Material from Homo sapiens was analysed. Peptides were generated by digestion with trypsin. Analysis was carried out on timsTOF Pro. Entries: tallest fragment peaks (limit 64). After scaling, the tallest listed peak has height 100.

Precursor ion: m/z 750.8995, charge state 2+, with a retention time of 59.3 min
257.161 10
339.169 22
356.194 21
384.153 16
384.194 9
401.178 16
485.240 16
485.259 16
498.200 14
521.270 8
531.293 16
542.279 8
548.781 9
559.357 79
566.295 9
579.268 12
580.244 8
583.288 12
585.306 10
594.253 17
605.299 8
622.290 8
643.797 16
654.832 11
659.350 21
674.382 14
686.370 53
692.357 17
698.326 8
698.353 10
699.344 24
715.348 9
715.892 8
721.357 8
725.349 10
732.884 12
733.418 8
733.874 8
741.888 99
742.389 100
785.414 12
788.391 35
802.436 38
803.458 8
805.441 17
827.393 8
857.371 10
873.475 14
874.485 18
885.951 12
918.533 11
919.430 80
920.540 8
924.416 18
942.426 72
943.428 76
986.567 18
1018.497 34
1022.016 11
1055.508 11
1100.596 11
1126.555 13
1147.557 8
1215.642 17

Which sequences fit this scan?
ERDNLAQDLATVR 99%

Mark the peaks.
[(257.161, "y2-NH3"), (384.153, "b3-NH3"), (401.178, "b3"), (498.200, "b4-NH3"), (559.357, "y5"), (605.299, "b11-H2O 2+"), (654.832, "b12-H2O 2+"), (674.382, "y6"), (686.370, "y12 2+"), (699.344, "b6"), (741.888, "precursor-H2O 2+"), (742.389, "precursor-NH3 2+"), (785.414, "y7-NH3"), (802.436, "y7"), (827.393, "b7"), (873.475, "y8"), (924.416, "b8-H2O"), (942.426, "b8"), (943.428, "b8 isotope"), (986.567, "y9"), (1055.508, "b9"), (1100.596, "y10"), (1126.555, "b10"), (1215.642, "y11")]